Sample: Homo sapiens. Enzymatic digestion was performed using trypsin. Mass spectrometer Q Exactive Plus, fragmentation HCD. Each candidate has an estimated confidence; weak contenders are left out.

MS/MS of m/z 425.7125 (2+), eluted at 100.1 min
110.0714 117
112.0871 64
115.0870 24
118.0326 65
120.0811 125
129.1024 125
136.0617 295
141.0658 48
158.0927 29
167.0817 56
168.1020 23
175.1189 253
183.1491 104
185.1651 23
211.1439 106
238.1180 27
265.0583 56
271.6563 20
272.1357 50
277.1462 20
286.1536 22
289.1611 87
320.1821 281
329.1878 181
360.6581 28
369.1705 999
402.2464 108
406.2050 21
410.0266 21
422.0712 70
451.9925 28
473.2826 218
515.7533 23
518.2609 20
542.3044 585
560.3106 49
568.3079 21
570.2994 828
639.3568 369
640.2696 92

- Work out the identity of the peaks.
  112.0871: imm. R-NH3, 158.0927: y1-NH3+, 175.1189: y1+, 183.1491: a2+, 211.1439: b2+, 265.0583: internal PS(+79.97), 271.6563: y5-H3PO4++, 272.1357: y2-NH3+, 289.1611: y2+, 320.1821: y6-H3PO4++, 360.6581: y6-NH3++, 369.1705: y6++, 402.2464: y3+, 473.2826: y4+, 542.3044: y5-H3PO4+, 639.3568: y6-H3PO4+

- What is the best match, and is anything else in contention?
  1. LPS(+79.97)ALNR (prob. 0.99)

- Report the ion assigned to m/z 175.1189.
  The signal at m/z 175.1189 is annotated y1+: the last residue (R), charge 1+.

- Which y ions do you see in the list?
  y1, y2, y3, y4 and y6.

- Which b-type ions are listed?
  b2.